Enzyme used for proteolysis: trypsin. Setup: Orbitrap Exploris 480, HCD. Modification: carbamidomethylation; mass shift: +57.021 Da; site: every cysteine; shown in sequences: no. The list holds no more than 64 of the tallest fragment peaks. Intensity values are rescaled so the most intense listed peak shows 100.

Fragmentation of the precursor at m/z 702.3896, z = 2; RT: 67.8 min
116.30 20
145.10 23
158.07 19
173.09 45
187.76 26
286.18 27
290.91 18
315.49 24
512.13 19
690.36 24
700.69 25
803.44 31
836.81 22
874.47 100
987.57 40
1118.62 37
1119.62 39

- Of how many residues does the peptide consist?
  Peptide length = 12 residues.

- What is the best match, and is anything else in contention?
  {"TALMLALCELLR": "almost certain"}

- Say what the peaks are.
  y7	874.47
b2	173.09
y8	987.57
y6	803.44
b3	286.18
y5	690.36
a2	145.10